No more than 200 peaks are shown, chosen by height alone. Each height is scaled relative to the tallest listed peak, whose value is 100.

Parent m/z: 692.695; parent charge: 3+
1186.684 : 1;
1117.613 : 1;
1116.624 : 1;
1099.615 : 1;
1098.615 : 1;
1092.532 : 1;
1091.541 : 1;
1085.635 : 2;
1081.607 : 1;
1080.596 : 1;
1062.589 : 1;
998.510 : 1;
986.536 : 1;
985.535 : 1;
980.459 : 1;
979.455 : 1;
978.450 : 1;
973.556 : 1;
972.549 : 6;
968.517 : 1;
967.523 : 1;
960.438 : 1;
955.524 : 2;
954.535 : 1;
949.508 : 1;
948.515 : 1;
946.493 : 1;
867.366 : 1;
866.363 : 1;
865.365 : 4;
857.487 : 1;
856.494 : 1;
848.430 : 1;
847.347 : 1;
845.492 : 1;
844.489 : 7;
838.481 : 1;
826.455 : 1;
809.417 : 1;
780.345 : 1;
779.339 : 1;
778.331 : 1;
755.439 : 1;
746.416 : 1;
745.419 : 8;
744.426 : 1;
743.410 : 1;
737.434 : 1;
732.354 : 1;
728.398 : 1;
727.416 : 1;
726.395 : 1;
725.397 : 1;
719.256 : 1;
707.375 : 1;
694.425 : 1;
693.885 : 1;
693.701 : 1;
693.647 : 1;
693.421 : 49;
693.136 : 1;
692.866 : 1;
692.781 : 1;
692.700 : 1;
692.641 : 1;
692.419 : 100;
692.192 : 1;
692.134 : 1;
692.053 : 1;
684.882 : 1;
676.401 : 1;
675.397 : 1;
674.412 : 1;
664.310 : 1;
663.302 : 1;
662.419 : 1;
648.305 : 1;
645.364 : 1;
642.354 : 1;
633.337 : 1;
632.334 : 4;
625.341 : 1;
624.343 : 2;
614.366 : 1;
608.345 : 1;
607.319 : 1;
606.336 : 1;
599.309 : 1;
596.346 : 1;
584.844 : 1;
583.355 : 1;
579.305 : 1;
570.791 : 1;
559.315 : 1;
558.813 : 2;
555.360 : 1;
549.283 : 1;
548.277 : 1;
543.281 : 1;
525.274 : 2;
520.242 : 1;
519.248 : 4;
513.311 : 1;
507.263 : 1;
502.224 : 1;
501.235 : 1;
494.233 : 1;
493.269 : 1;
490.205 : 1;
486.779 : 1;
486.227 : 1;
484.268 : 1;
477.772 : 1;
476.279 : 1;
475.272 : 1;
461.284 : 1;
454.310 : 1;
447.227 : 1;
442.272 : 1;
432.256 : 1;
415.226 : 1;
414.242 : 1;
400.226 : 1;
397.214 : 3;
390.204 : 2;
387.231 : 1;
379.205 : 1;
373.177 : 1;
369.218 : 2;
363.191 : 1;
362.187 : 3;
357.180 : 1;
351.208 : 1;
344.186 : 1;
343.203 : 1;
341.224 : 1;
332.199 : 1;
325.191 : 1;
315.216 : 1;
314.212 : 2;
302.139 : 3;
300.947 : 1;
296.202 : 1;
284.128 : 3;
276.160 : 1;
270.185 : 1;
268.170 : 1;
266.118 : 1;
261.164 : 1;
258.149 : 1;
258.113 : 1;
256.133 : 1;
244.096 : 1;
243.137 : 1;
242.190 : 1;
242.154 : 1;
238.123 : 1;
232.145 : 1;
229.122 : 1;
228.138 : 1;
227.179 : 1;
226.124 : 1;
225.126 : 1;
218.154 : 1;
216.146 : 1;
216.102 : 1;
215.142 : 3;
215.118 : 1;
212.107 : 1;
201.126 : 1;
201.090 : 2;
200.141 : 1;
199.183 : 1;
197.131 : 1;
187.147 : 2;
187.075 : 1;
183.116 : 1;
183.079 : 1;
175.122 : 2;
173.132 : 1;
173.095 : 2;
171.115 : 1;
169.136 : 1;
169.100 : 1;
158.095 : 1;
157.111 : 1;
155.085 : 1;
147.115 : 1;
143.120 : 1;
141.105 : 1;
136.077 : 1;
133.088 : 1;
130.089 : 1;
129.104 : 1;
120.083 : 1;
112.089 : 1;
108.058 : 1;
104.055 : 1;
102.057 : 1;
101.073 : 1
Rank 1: EIGDKVTIELLSDDTDNAK (prob. 0.99)
Chemical formula: C87H146N22O36
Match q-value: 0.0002
Annotated peaks: a1 at 102.057, y1-H2O at 129.104, y1-NH3 at 130.089, y1 at 147.115, y2-H2O at 200.141, y2-NH3 at 201.126, a2 at 215.142, a2 iso1 at 216.146, y2 at 218.154, b2-H2O at 225.126, b2 at 243.137, internal VTI-H2O at 296.202, internal VTI at 314.212, internal VTI iso1 at 315.216, y3 at 332.199, internal DKV at 343.203, internal TIE at 344.186, internal GDKV at 400.226, internal IGDK at 414.242, y4 at 447.227, b9-H2O^2+ at 484.268, b9^2+ at 493.269, b5-H2O at 525.274, b5 at 543.281, y5 at 548.277, y5 iso1 at 549.283, b6-H2O at 624.343, b6-H2O iso1 at 625.341, b6 at 642.354, y6 at 663.302, y6 iso1 at 664.310, b7-H2O at 725.397, b7-H2O iso1 at 726.395, b7 at 743.410, y7 at 778.331, y7 iso1 at 779.339, y7 iso2 at 780.345, b8-H2O at 838.481, y8-H2O at 847.347, b8 at 856.494, y8 at 865.365, y8 iso1 at 866.363, y8 iso2 at 867.366, y9-H2O at 960.438, b9-H2O at 967.523, y9 at 978.450, y9 iso1 at 979.455, y9 iso2 at 980.459, b9 at 985.535, b9 iso1 at 986.536, b10-H2O at 1080.596, b10-H2O iso1 at 1081.607, y10 at 1091.541, b10 at 1098.615, b10 iso1 at 1099.615

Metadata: The sample: material: bacterial cells; medium: meat simulation medium; time: exponential growth phase. The digest was prepared with trypsin. These are HCD spectra acquired on Q Exactive HF-X.